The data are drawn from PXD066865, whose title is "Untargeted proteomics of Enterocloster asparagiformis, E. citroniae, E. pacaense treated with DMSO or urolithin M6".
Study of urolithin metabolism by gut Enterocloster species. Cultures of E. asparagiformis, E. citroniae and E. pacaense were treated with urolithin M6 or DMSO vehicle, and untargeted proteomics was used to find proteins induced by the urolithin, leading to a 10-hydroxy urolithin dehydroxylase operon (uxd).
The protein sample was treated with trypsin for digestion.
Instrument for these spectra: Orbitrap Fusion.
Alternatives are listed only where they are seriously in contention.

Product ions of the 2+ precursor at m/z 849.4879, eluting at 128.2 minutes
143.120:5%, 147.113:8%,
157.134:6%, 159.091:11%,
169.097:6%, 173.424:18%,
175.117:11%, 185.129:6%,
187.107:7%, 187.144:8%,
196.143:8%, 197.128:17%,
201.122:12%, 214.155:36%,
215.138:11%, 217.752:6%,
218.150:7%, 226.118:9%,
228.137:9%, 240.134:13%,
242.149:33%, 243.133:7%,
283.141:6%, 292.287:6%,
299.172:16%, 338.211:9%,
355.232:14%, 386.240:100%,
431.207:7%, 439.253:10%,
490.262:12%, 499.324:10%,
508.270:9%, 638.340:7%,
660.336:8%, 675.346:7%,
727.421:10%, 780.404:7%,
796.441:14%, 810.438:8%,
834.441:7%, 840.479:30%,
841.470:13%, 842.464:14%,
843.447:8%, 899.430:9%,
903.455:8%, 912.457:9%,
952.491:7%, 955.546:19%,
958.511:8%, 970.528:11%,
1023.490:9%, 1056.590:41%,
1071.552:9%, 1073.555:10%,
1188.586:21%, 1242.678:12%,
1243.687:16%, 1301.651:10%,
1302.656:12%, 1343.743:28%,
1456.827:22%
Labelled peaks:
mz,ion
147.113,y1
169.097,int PA
187.107,int SV
187.144,int LT-28
197.128,int LT-18
201.122,y2-17
214.155,a2
215.138,int LT
218.150,y2
240.134,int PAA
242.149,b2
338.211,b3-17
355.232,b3
386.240,y4
439.253,b4-17
499.324,y5
840.479,precursor-18(2+)
842.464,y8
955.546,y9
1056.590,y10
1343.743,y13
1456.827,y14
Proposed peptide: QILTSVTLDDIIPAAK (99%)
PTMs: none
Elemental formula: C76H132N18O25
Calculated monoisotopic mass: 1696.9611 Da
Precursor error: +0.1 ppm
Intensity explained: 54%
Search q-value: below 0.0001